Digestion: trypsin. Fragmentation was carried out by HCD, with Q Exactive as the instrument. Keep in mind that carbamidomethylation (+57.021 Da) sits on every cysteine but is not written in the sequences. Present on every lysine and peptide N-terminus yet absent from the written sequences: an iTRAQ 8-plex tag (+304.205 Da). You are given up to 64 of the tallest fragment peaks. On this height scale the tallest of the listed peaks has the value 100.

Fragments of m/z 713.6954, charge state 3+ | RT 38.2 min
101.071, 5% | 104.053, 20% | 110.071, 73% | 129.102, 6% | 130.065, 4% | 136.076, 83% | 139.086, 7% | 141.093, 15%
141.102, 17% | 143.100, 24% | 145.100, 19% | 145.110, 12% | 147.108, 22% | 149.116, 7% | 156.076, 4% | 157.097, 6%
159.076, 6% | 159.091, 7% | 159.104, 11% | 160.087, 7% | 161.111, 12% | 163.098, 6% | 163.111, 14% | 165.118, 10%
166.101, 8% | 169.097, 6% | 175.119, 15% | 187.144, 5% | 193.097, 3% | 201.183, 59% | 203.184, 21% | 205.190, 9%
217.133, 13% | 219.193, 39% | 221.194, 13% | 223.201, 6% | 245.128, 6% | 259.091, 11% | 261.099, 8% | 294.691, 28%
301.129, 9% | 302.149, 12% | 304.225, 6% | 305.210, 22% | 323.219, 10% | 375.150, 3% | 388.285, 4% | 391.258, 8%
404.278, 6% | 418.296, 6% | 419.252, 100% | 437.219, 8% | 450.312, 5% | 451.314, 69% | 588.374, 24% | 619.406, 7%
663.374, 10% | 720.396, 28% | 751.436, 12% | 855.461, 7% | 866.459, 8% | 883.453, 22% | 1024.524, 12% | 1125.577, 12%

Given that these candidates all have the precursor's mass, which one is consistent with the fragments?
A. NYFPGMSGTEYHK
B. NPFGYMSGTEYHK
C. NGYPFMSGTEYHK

B; NPFGYMSGTEYHK. Ion matches (b and y): 7 for A, 9 for B and 7 for C.

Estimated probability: 99%
Labelled peaks:
imm M	104.05
imm H	110.07
imm Y	136.08
internal GT	159.08
internal PF-CO	217.13
internal PF	245.13
y_2^2+	294.69
internal YH	301.13
internal PFG	302.15
tag ion	305.21
internal SGTE	375.15
a_1	391.26
b_1	419.25
y_1	451.31
y_2	588.37
b_3	663.37
b_4	720.40
y_3	751.44
a_5	855.46
b_5	883.45
y_7	1125.58